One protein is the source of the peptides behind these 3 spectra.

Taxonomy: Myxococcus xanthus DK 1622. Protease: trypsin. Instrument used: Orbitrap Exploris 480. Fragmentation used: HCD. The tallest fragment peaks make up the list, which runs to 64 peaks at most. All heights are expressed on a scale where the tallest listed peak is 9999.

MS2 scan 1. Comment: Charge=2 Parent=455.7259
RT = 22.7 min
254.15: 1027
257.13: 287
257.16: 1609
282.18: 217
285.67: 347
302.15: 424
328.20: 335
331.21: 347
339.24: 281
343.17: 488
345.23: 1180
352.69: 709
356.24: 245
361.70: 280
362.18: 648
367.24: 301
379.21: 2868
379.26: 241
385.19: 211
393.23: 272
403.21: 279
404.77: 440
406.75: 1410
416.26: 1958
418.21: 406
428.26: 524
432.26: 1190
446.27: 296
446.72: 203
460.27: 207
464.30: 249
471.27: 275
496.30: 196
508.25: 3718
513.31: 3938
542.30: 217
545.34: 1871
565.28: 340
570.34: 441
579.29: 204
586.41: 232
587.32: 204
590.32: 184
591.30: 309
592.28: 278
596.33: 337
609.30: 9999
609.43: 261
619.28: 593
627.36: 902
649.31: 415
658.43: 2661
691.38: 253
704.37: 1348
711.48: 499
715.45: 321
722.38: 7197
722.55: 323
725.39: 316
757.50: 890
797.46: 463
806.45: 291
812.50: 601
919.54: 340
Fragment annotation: y3+ = 379.21, y4+ = 508.25, y5+ = 609.30, y6+ = 722.38, y6++ = 361.70, b3+ = 302.15, b4+ = 403.21, y3-NH3+ = 362.18, y6-H2O+ = 704.37, y6-H2O++ = 352.69, y7-H2O++ = 418.21, b4-H2O+ = 385.19, prec-H2O++ = 446.72
Proposed peptides:
* GMLTEFGR - high, 98%
Likely co-fragmented peptide: VKHVVENLTGNLPALGR [z=4] - y3+ = 345.23, y4+ = 416.26, b4+ = 464.30, y5+ = 513.31, y8+ = 797.46, b7+ = 806.45, b8+ = 919.54

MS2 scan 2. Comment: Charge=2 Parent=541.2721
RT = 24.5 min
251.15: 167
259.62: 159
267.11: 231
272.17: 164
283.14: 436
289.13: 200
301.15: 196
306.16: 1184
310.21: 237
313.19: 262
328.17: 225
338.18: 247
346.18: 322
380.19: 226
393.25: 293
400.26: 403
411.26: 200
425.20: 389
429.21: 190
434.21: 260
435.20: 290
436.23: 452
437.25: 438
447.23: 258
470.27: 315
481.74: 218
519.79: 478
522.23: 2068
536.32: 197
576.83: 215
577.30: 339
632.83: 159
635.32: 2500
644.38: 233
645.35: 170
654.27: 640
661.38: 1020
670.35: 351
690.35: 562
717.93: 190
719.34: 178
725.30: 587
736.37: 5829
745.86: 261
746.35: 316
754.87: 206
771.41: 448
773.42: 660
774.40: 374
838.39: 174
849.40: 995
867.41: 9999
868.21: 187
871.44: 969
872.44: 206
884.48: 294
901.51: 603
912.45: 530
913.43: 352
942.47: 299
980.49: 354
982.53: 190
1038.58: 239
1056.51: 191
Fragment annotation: y2+ = 306.16, y3+ = 435.20, y4+ = 522.23, y5+ = 635.32, y6+ = 736.37, y7+ = 867.41, y7++ = 434.21, y8+ = 980.49, b3+ = 346.18, b4+ = 447.23, y2-NH3+ = 289.13, y6-NH3+ = 719.34, y7-H2O+ = 849.40, y7-H2O++ = 425.20, y8-H2O++ = 481.74, b3-H2O+ = 328.17, b4-H2O+ = 429.21
Proposed peptides:
* TLMTLSEMR - high, 99%
Likely co-fragmented peptide: HELC[Carbamidomethyl]NALGILHKEEGVALR [z=4] - b2+ = 267.11, b3+ = 380.19, y6+ = 644.38, b5+ = 654.27, y7+ = 773.42, b7+ = 838.39, y8+ = 901.51

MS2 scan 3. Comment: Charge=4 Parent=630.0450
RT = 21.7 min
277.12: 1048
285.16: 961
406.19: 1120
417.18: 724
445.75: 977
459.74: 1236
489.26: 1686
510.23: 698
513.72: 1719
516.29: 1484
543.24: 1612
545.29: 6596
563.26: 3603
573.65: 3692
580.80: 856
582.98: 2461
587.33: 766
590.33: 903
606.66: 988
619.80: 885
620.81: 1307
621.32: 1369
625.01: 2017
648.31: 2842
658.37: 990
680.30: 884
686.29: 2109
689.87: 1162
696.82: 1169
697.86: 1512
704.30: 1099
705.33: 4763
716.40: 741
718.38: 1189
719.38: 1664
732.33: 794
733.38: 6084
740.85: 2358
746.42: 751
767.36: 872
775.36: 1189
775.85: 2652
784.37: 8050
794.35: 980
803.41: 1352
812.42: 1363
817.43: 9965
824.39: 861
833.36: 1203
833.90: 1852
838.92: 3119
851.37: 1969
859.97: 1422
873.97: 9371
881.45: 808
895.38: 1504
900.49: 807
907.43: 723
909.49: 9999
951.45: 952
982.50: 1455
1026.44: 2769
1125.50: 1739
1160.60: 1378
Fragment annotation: y3+ = 406.19, y4+ = 543.24, y5+ = 680.30, y6+ = 794.35, y8+ = 1026.44, y8++ = 513.72, y9+ = 1125.50, y9++ = 563.26, y10++ = 619.80, y11++ = 648.31, y12++ = 705.33, y13++ = 740.85, y14++ = 784.37, y15++ = 833.90, y16++ = 907.43, b8+ = 704.30, b9+ = 851.37, y12-NH3++ = 696.82, y13-NH3++ = 732.33, y14-H2O++ = 775.36, y14-NH3++ = 775.85, b8-H2O+ = 686.29, b9-H2O+ = 833.36, int(NGL) = 285.16
Proposed peptides:
* LAGGC[Carbamidomethyl]SASFVSANGLVMTNHHC[Carbamidomethyl]AR - high, 99%

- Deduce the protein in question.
  Dipeptidyl-peptidase (MXAN_3774, Q1D5W7).

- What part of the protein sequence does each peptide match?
  LAGGCSASFVSANGLVMTNHHCAR (73-96), TLMTLSEMR (290-298), GMLTEFGR (299-306).

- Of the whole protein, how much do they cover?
  Sequence coverage: 41/714 residues, 6%.